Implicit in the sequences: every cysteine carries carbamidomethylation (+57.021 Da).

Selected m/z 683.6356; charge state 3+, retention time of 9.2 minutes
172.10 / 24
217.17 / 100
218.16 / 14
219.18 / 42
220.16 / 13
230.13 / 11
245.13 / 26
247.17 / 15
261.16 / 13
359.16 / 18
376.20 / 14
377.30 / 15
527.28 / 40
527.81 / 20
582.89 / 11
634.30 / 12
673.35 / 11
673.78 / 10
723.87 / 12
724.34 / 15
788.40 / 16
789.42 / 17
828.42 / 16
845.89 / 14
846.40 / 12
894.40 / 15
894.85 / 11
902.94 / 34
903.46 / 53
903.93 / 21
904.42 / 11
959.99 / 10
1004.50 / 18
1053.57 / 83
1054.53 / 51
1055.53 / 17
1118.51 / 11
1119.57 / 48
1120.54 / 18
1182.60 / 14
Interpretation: MLNDETYEPQGHEQTEK
Certainty: high
Modifications: none | Elemental formula: C85H129N23O34S | Calculated monoisotopic mass: 2047.8793 Da | Explained intensity: 51% | Bond coverage: 10 of 16 | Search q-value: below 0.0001
What each peak is:
172.10 / 24 (?)
217.17 / 100 (a2)
218.16 / 14 (?)
219.18 / 42 (?)
220.16 / 13 (?)
230.13 / 11 (?)
245.13 / 26 (b2)
247.17 / 15 (?)
261.16 / 13 (?)
359.16 / 18 (b3)
376.20 / 14 (?)
377.30 / 15 (y3)
527.28 / 40 (y9(2+))
527.81 / 20 (?)
582.89 / 11 (y10-H2O(2+))
634.30 / 12 (y5)
673.35 / 11 (y11(2+))
673.78 / 10 (?)
723.87 / 12 (y12(2+))
724.34 / 15 (?)
788.40 / 16 (y13(2+))
789.42 / 17 (?)
828.42 / 16 (y7)
845.89 / 14 (y14(2+))
846.40 / 12 (?)
894.40 / 15 (?)
894.85 / 11 (?)
902.94 / 34 (y15(2+))
903.46 / 53 (?)
903.93 / 21 (?)
904.42 / 11 (?)
959.99 / 10 (?)
1004.50 / 18 (?)
1053.57 / 83 (y9)
1054.53 / 51 (y9 M+1)
1055.53 / 17 (?)
1118.51 / 11 (?)
1119.57 / 48 (?)
1120.54 / 18 (?)
1182.60 / 14 (y10)

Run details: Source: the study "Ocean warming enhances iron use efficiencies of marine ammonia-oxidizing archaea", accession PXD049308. The analysed material came from Nitrosopumilus maritimus SCM1. Mid-exponential cells; proteins extracted by modified bead-beating method, trypsin digested; LC-MS/MS on Dionex nanoLC coupled to Thermo Orbitrap Fusion. Experimental condition: strain: SCM1; material: whole cells; medium: trace metal clean medium with 1 mM ammonia. Proteolytic enzyme: trypsin. Acquisition was done on Orbitrap Fusion. Fragments were measured at unit resolution, so match them within 0.5 m/z.